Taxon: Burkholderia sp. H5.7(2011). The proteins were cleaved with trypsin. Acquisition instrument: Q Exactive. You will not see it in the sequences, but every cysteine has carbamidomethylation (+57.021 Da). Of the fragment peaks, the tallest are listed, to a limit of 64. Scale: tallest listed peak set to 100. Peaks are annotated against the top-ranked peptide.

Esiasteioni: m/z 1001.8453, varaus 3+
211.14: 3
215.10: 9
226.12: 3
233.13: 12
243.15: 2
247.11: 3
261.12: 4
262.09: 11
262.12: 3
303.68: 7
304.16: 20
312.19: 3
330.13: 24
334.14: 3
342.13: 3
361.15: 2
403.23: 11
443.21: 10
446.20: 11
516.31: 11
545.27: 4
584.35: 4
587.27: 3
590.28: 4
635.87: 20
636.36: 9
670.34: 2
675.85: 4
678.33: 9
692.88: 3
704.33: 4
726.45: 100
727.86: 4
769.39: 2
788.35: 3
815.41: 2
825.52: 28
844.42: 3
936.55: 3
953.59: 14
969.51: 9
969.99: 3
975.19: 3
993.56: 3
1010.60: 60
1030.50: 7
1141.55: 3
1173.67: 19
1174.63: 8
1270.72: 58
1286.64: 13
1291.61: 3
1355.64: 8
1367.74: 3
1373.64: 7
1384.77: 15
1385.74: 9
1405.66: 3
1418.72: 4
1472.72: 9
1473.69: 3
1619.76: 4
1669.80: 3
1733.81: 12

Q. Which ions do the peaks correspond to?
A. 211.14 = int(PI) | 215.10 = b2+ | 233.13 = int(PY-CO) | 243.15 = int(NK) | 247.11 = int(VM(ox)) | 261.12 = int(PY) | 262.09 = int(M(ox)N) | 262.12 = int(FN) | 304.16 = y2+ | 330.13 = b3+ | 334.14 = int(SVM(ox)) | 342.13 = int(PED) | 361.15 = int(VM(ox)N) | 403.23 = y3+ | 443.21 = b4+ | 446.20 = int(PYGQ) | 516.31 = y4+ | 545.27 = int(PYGQV) | 587.27 = b10++ | 590.28 = b5+ | 635.87 = y11++ | 678.33 = b12-H2O++ | 692.88 = y12++ | 704.33 = b6+ | 726.45 = y6+ | 727.86 = b13-H2O++ | 815.41 = b7-NH3+ | 825.52 = y7+ | 936.55 = y8-NH3+ | 953.59 = y8+ | 993.56 = y9-NH3+ | 1010.60 = y9+ | 1173.67 = y10+ | 1270.72 = y11+ | 1286.64 = b11+ | 1355.64 = b12-H2O+ | 1367.74 = y12-NH3+ | 1373.64 = b12+ | 1384.77 = y12+ | 1472.72 = b13+ | 1619.76 = b14+ | 1669.80 = b15-CH4SO+ | 1733.81 = b15+

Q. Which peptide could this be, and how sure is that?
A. {"DVDLFNKPEDISVM(ox)NPYGQVPILVER": "high, 99%"}

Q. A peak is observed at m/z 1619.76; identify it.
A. m/z 1619.76 represents b14+, namely the first 14 residues (DVDLFNKPEDISVM), charge 1+.

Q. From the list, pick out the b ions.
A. b2, b3, b4, b5, b6, b10, b11, b12, b13, b14 and b15.